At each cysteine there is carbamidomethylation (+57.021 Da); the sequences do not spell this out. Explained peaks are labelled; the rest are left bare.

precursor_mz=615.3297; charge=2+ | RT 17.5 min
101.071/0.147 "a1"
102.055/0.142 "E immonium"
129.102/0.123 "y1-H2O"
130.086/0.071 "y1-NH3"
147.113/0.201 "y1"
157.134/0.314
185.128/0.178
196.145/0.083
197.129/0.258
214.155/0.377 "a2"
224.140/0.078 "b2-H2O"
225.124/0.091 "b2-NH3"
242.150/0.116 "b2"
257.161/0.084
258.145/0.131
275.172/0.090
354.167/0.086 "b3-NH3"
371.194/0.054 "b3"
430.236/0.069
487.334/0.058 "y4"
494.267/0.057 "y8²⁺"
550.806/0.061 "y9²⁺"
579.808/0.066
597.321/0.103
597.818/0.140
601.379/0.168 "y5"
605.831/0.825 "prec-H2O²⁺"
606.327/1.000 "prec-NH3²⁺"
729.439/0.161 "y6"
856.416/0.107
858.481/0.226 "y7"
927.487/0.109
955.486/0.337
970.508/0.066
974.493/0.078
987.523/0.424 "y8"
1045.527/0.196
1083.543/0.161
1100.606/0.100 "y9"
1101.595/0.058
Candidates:
* QLEEQNARLK via the M+1 peak (0.90)
Explained intensity: 63% | Source protein: Dynactin subunit 1 (DCTN1, Q14203) | Protein positions: 362-371 | Organism: Homo sapiens | Neutral mass: 1228.645 Da (M+1 peak) | Order not fixed by the main ion series: A7-L9

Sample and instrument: Organism: Homo sapiens. Digestion: trypsin. Fragmentation: HCD.